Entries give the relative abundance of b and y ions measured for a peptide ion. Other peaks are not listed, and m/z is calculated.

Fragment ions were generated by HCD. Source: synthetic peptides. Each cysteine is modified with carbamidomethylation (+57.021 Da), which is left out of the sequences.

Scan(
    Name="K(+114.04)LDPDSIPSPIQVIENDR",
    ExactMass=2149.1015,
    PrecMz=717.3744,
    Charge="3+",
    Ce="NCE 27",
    m_z=[175.119, 290.146, 323.661, 356.229, 373.196, 385.688, 404.189, 437.225, 442.230, 471.256, 490.756, 533.231, 534.272, 542.293, 582.798, 585.809, 634.336, 639.340, 646.315, 683.336, 690.878, 703.370, 745.384, 752.904, 770.368, 840.434, 873.442, 883.452, 980.505, 986.527, 1067.537, 1083.579, 1170.611, 1267.664, 1277.674],
    relInt=[5, 1, 2, 5, 1, 3, 9, 4, 1, 14, 3, 22, 2, 68, 5, 7, 100, 3, 44, 5, 2, 6, 37, 5, 33, 2, 45, 90, 1, 8, 16, 26, 10, 29, 4],
    ion=["y1", "y2", "y5++", "b2", "y6++", "b6++", "y3", "y7++", "b7++", "b3", "b8++", "y4", "b9++", "y9++", "b10++", "y10++", "y11++", "b11++", "y5", "b5", "y12++", "b12++", "y6", "b13++", "b6", "y15++", "y7", "b7", "b8", "y8", "b9", "y9", "y10", "y11", "b11"]
)

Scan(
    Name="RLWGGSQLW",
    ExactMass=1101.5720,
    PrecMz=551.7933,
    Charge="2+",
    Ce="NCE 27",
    m_z=[205.097, 270.192, 318.181, 329.177, 393.206, 449.748, 456.272, 513.293, 570.315, 657.347, 785.405, 898.489],
    relInt=[66, 4, 22, 3, 6, 6, 6, 3, 7, 8, 82, 100],
    ion=["y1", "b2", "y2", "b6++", "b7++", "b8++", "b3", "b4", "b5", "b6", "b7", "b8"]
)

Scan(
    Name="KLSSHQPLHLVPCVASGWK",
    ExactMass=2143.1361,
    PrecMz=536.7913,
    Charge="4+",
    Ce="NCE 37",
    m_z=[147.113, 242.186, 329.218, 333.192, 341.188, 343.526, 389.714, 390.214, 414.244, 446.256, 452.721, 477.246, 514.785, 548.283, 553.309, 571.327, 620.862, 647.351, 669.388, 681.368, 749.403, 807.382, 891.505, 904.435, 1003.503, 1028.564, 1141.648, 1240.716],
    relInt=[23, 5, 2, 14, 7, 6, 4, 21, 4, 22, 34, 40, 100, 52, 12, 50, 27, 32, 2, 16, 9, 28, 25, 44, 4, 5, 3, 5],
    ion=["y1", "b2", "b3", "y2", "b6++", "b9+++", "b7++", "y3", "b11+++", "b8++", "y8++", "y4", "b9++", "y5", "b5", "b10++", "b11++", "y6", "b12++", "b6", "b13++", "y7", "b8", "y8", "y9", "b9", "b10", "b11"]
)

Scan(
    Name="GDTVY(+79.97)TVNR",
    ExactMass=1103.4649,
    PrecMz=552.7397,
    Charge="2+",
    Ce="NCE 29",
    m_z=[173.056, 175.119, 274.103, 289.162, 373.172, 388.230, 416.192, 466.716, 489.278, 616.201, 732.308, 831.376, 932.424],
    relInt=[3, 4, 15, 7, 2, 5, 20, 15, 18, 1, 100, 23, 7],
    ion=["b2", "y1", "b3", "y2", "b4", "y3", "y6++", "y7++", "y4", "b5", "y5", "y6", "y7"]
)

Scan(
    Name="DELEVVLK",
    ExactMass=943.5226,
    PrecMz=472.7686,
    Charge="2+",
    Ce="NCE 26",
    m_z=[147.113, 245.077, 260.197, 350.734, 358.161, 359.265, 458.334, 487.203, 586.272, 587.376, 685.340, 700.460, 829.503],
    relInt=[14, 97, 19, 9, 9, 16, 24, 5, 4, 54, 2, 100, 1],
    ion=["y1", "b2", "y2", "y6++", "b3", "y3", "y4", "b4", "b5", "y5", "b6", "y6", "y7"]
)

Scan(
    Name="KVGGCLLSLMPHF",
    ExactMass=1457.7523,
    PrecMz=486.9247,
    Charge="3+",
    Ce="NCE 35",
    m_z=[166.086, 228.171, 251.626, 303.145, 342.214, 400.198, 408.226, 502.244, 531.238, 615.328, 644.323, 728.412, 731.354, 815.444, 844.439, 928.528],
    relInt=[6, 1, 4, 50, 2, 100, 3, 50, 14, 64, 8, 7, 37, 4, 4, 2],
    ion=["y1", "b2", "b5++", "y2", "b4", "y3", "b8++", "b5", "y4", "b6", "y5", "b7", "y6", "b8", "y7", "b9"]
)

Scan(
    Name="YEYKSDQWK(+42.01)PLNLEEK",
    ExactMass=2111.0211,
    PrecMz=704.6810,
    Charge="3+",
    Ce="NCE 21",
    m_z=[276.155, 293.113, 421.735, 456.177, 506.787, 550.738, 584.271, 599.827, 632.325, 635.791, 745.409, 828.933, 842.462, 910.465, 914.389, 918.944, 974.986, 1012.567, 1100.468, 1270.574],
    relInt=[2, 10, 26, 1, 5, 3, 1, 7, 3, 47, 1, 3, 100, 31, 7, 1, 4, 7, 7, 11],
    ion=["y2", "b2", "y7++", "b3", "y8++", "b8++", "b4", "y9++", "y5", "b9++", "y6", "y13++", "y7", "y14++", "b7", "b14++", "y15++", "y8", "b8", "b9"]
)

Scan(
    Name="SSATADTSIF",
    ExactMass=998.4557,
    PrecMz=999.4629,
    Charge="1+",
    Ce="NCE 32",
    m_z=[246.108, 347.156, 418.193, 533.220, 634.268, 721.300],
    relInt=[51, 96, 67, 100, 63, 57],
    ion=["b3", "b4", "b5", "b6", "b7", "b8"]
)

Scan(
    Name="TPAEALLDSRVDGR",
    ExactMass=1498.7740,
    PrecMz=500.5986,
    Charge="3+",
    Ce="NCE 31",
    m_z=[175.119, 199.108, 232.140, 270.145, 345.188, 399.187, 402.702, 446.236, 459.244, 470.225, 515.786, 551.304, 583.309, 615.826, 634.828, 651.344, 689.369, 699.870, 811.420],
    relInt=[5, 14, 37, 7, 93, 5, 3, 1, 10, 3, 14, 40, 2, 55, 2, 100, 1, 19, 3],
    ion=["y1", "b2", "y2", "b3", "y6++", "b4", "y7++", "y4", "y8++", "b5", "y9++", "y10++", "b6", "y11++", "b12++", "y12++", "y6", "y13++", "b8"]
)

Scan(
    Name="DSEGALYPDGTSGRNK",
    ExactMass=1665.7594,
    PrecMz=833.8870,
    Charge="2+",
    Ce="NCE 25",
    m_z=[203.066, 332.109, 389.130, 460.167, 466.233, 474.278, 547.765, 561.310, 573.251, 604.307, 639.826, 662.358, 668.336, 719.379, 732.857, 736.315, 776.374, 833.368, 931.459, 948.395, 1094.522, 1207.607, 1335.665],
    relInt=[2, 1, 3, 18, 3, 1, 6, 3, 30, 8, 4, 1, 15, 25, 7, 29, 26, 5, 100, 4, 34, 12, 2],
    ion=["b2", "b3", "b4", "b5", "y9++", "y4", "y10++", "y5", "b6", "y11++", "y12++", "y6", "y13++", "y7", "y14++", "b7", "y15++", "b8", "y9", "b9", "y10", "y11", "y13"]
)

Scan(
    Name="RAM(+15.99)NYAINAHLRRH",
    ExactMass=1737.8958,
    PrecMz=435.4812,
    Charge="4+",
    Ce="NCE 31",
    m_z=[156.077, 188.094, 228.146, 245.116, 291.185, 312.178, 326.647, 375.181, 395.233, 452.255, 489.224, 508.797, 544.315, 625.847, 652.287, 723.324],
    relInt=[31, 6, 7, 3, 2, 2, 3, 15, 10, 58, 74, 92, 100, 5, 15, 8],
    ion=["y1", "b3++", "b2", "b4++", "y4++", "y2", "b5++", "b3", "y6++", "y7++", "b4", "y8++", "y9++", "y10++", "b5", "b6"]
)

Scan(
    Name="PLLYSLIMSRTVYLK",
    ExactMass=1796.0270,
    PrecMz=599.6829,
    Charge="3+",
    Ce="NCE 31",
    m_z=[147.113, 211.144, 260.197, 324.228, 423.260, 487.292, 499.279, 522.329, 555.821, 574.324, 587.836, 612.363, 623.376, 638.360, 655.879, 687.408, 687.894, 737.410, 779.477, 793.952, 850.494, 866.509, 997.550, 1110.634, 1223.718, 1310.750, 1473.813],
    relInt=[19, 66, 13, 18, 9, 3, 2, 2, 6, 2, 1, 7, 1, 7, 26, 2, 2, 57, 1, 100, 36, 7, 14, 9, 2, 6, 1],
    ion=["y1", "b2", "y2", "b3", "y3", "b4", "y8++", "y4", "y9++", "b5", "b10++", "y10++", "y5", "b11++", "y11++", "b6", "b12++", "y12++", "y6", "y13++", "y14++", "y7", "y8", "y9", "y10", "y11", "y12"]
)